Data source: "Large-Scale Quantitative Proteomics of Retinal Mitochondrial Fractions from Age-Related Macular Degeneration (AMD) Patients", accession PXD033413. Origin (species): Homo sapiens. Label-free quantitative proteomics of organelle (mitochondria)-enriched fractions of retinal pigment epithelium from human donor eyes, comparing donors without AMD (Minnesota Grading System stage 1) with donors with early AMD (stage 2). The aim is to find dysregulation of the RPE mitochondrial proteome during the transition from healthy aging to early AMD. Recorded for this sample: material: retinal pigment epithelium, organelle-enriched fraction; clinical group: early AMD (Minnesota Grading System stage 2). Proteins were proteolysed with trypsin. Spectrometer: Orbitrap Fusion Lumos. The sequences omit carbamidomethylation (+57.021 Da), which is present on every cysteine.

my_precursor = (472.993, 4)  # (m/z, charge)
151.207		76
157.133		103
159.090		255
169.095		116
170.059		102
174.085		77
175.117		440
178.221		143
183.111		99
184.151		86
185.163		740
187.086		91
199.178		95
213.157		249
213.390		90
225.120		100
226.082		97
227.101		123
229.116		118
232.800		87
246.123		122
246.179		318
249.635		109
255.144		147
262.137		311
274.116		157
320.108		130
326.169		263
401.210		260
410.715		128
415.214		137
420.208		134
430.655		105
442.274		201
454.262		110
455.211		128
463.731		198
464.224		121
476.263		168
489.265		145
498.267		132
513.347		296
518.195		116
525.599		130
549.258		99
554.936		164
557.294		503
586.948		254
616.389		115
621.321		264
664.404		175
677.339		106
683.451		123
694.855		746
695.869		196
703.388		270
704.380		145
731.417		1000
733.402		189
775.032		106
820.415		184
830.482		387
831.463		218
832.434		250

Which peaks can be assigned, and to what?
imm(W) 159.090
y1 175.117
y4^2 249.635
y3 401.210
y8^2 410.715
y4 498.267
y13^3 525.599
internal-PGAPPE 549.258
y10^2 557.294
y11^2 621.321
y12^2 694.855

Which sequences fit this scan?
LNSWFQHRPPGAPPER 0.99

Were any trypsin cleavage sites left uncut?
The peptide contains none.

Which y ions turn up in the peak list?
y1, y3, y4, y8, y10, y11, y12 and y13.

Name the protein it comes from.
Mannosyl-oligosaccharide glucosidase (MOGS, Q13724), residues 281 to 296.